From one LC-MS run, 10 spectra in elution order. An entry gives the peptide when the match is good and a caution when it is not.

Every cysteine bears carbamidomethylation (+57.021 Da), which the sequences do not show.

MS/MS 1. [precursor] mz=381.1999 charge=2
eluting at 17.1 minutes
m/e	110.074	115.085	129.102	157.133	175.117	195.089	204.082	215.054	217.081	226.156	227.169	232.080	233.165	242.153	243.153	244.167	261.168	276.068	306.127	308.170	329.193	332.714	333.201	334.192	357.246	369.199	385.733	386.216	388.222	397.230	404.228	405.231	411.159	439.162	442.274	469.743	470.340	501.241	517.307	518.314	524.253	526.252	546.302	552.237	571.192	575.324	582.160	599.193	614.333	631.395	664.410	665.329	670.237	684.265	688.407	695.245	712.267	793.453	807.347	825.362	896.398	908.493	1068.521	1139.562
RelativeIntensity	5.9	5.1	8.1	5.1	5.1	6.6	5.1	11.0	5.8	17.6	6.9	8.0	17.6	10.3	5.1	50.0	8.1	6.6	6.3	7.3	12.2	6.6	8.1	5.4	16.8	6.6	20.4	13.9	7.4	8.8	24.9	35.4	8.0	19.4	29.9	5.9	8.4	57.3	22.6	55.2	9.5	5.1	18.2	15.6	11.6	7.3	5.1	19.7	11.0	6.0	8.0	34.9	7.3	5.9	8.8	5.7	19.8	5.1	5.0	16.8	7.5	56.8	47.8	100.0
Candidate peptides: not identified

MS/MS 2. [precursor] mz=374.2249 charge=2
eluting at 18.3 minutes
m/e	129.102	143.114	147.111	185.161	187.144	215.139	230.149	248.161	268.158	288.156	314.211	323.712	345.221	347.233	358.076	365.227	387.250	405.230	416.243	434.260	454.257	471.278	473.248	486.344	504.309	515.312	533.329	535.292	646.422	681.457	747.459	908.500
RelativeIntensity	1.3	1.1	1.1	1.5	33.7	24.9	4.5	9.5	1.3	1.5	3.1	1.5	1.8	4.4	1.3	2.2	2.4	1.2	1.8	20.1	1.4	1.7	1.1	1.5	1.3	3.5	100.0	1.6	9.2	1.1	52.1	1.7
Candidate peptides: no reliable match

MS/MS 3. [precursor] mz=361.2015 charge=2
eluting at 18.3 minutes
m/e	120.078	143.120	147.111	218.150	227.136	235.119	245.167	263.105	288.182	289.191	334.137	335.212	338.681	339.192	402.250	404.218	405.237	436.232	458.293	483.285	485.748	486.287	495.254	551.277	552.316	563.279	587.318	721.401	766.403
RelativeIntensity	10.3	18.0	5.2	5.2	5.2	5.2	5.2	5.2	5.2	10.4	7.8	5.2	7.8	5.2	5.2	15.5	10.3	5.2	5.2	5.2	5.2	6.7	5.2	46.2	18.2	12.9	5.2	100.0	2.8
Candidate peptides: unassigned

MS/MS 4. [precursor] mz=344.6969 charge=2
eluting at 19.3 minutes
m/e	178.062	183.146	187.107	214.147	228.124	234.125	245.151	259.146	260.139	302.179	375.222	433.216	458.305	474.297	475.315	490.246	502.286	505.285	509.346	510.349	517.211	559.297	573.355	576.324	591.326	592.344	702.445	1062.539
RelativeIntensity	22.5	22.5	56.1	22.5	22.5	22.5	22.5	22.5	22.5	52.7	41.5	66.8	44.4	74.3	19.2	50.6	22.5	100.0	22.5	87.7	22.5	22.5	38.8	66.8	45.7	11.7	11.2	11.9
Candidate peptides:
  SVAIPTT (60%)
Peak identities: 502.286 [y5], 187.107 [b2]

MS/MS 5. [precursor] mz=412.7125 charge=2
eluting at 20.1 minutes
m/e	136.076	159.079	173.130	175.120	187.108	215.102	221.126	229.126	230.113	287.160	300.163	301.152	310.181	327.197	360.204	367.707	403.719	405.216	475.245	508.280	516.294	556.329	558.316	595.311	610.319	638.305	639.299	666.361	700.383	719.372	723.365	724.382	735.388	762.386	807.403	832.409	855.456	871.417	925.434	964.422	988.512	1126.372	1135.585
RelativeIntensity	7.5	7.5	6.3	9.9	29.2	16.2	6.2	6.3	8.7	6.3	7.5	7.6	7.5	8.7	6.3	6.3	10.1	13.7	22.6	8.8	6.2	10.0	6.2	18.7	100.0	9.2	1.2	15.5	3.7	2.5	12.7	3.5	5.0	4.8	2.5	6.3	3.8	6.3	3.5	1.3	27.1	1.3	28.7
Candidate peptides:
  TGASFSVR (90%)
Calculated mass: 823.4188 Da | Precursor mass error: -10.1 ppm | Matched intensity: 19% | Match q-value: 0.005
Peak identities: 175.120 [y1], 508.280 [y4], 595.311 [y5], 666.361 [y6], 723.365 [y7], 159.079 [b2], 230.113 [b3], 403.719 [precursor-18^2]

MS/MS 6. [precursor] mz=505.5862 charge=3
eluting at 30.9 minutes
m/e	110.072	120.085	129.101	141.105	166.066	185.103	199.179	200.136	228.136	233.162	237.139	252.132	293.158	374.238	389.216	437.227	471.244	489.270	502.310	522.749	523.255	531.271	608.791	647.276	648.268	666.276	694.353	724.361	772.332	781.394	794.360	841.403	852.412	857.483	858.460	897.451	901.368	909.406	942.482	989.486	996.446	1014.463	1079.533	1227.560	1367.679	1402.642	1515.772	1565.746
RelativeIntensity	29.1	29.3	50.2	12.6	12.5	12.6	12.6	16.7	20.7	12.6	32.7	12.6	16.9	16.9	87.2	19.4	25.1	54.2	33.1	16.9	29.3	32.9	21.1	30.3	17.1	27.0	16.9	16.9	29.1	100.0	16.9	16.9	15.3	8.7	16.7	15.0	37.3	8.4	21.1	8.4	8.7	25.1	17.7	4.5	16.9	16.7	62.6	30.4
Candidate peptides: unidentified

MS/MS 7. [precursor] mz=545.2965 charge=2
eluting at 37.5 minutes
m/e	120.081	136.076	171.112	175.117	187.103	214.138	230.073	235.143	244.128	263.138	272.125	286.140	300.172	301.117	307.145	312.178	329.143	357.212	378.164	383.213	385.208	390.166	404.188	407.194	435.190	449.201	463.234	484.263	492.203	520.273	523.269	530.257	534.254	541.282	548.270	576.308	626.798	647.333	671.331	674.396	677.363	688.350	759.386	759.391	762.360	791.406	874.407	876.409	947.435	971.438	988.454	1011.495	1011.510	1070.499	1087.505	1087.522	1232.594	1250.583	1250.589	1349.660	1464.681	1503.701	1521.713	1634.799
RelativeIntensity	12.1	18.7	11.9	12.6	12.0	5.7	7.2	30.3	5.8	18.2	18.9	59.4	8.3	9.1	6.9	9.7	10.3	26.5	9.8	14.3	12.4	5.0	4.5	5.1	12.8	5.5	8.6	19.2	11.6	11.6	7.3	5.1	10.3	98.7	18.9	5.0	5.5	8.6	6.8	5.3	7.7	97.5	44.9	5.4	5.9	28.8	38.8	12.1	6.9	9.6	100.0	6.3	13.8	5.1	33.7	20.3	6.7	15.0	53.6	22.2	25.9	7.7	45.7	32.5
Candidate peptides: none found

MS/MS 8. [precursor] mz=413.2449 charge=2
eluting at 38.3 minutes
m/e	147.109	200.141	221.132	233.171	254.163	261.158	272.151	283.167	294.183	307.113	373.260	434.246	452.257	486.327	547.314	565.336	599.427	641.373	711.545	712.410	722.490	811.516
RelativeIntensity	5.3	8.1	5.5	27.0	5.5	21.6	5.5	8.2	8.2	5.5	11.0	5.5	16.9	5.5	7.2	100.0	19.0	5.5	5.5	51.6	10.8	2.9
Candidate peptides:
  IFIGTFK (90%)
Calculated mass: 824.4796 Da | Precursor mass error: -5.3 ppm | Matched intensity: 74% | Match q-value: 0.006
Peak identities: 147.109 [y1], 294.183 [y2], 452.257 [y4], 565.336 [y5], 283.167 [y5^2], 712.410 [y6], 261.158 [b2], 434.246 [y4-18], 547.314 [y5-18], 233.171 [a2]

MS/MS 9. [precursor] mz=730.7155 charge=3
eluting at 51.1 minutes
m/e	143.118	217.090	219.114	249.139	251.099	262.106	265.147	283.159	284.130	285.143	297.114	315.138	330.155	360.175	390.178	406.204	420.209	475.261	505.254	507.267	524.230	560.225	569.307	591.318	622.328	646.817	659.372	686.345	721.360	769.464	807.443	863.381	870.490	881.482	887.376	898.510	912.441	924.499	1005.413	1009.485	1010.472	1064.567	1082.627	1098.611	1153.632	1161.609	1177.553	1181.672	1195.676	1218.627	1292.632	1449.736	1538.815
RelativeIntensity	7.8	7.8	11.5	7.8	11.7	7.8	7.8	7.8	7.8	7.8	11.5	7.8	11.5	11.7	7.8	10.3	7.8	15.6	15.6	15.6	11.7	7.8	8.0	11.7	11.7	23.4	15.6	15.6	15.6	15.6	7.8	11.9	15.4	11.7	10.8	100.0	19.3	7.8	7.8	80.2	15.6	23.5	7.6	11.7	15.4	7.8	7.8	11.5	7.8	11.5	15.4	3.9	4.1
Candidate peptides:
  RILIDTGEPSVPEYISCLK (90%)
Calculated mass: 2189.1402 Da | Precursor mass error: -7.1 ppm | Matched intensity: 50% | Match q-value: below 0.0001
Peak identities: 507.267 [y4], 912.441 [y7], 1009.485 [y8], 505.254 [y8^2], 1292.632 [y11], 646.817 [y11^2], 769.464 [b7], 898.510 [b8], 1082.627 [b10], 1181.672 [b11], 591.318 [b11^2], 1177.553 [y10-18], 881.482 [b8-17], 1064.567 [b10-18], 1010.472 [y8 isotope]

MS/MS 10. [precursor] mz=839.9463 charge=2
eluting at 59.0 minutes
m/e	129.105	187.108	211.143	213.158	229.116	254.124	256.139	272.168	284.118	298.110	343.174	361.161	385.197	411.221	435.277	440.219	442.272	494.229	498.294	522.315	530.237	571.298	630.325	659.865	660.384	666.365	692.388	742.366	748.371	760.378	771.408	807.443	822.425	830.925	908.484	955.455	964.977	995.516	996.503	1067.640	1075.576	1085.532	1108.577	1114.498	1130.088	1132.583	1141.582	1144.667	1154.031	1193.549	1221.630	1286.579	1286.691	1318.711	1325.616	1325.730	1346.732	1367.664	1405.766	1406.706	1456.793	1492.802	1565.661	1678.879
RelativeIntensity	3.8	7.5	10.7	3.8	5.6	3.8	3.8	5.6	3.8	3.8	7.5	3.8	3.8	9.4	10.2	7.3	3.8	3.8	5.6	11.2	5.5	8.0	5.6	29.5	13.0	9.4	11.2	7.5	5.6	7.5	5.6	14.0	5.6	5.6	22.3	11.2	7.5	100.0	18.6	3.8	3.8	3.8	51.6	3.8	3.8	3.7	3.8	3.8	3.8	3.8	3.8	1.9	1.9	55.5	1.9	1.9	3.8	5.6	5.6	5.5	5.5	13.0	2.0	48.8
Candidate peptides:
  SVSSPLLSTDAVSFLR (99%)
Calculated mass: 1677.8938 Da | Precursor mass error: -9.3 ppm | Matched intensity: 70% | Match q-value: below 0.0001
Peak identities: 435.277 [y3], 522.315 [y4], 692.388 [y6], 807.443 [y7], 908.484 [y8], 995.516 [y9], 1108.577 [y10], 1318.711 [y12], 659.865 [y12^2], 1405.766 [y13], 1492.802 [y14], 187.108 [b2], 361.161 [b4], 571.298 [b6], 771.408 [b8], 256.139 [b3-18], 343.174 [b4-18], 440.219 [b5-18], 666.365 [b7-18], 830.925 [precursor-18^2], 1678.879 [precursor], 211.143 [int(PL)], 996.503 [y9 isotope]

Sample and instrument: Protease for the digest: trypsin.